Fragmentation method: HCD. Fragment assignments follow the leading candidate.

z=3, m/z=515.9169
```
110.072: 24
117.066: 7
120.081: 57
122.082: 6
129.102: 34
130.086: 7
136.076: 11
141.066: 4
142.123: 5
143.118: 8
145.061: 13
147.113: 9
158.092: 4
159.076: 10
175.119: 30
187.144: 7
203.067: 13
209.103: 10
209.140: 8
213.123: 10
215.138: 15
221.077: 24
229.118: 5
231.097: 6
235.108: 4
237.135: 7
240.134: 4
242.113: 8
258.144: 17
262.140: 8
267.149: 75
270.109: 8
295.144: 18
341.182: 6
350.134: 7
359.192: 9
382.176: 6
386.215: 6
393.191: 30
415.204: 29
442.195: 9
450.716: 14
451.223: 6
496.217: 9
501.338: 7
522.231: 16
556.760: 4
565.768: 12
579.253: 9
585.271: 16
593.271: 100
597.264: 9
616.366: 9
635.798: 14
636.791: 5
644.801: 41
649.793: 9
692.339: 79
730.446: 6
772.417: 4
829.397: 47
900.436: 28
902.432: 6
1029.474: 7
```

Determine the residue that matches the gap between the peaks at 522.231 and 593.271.
Spacing 71.040 -> alanine (A), residue mass 71.037.

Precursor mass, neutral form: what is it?
A neutral mass of 1544.729 Da follows from (m/z − 1.00728) × 3.

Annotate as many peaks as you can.
175.119 [y1 +R]; 393.191 [y3 +SM]; 522.231 [y4 +E]; 593.271 [y5 +A]; 692.339 [y6 +V]; 829.397 [y7 +H]; 415.204 [y7^2]; 900.436 [y8 +A]; 1029.474 [y9 +E]; 565.768 [y10^2 +T]; 644.801 [y12^2 +TG]; 145.061 [b2 +SG]; 258.144 [b3 +L]; 359.192 [b4 +T]; 158.092 [y1-NH3]; 556.760 [y10-H2O^2]; 585.271 [y11-H2O^2]; 635.798 [y12-H2O^2]; 240.134 [b3-H2O]; 341.182 [b4-H2O]; 117.066 [a2]; 141.066 [int TG-H2O]; 159.076 [int TG]; 187.144 [int LT-CO]; 209.103 [int AH]; 209.140 [int HV-CO]; 215.138 [int LT]; 231.097 [int TE]; 237.135 [int HV]; 110.072 [H immonium]

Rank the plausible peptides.
SGLTGTEAHVAESMR
Match probability: 99%

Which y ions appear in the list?
y1, y3, y4, y5, y6, y7, y8, y9, y10 and y12.

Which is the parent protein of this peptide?
Suppressor of cytokine signaling 6 (SOCS6, O14544), residues 327 to 341.

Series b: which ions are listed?
b2, b3 and b4.

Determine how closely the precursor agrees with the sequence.
We calculate m/z 515.9157, so the error is +2.3 ppm.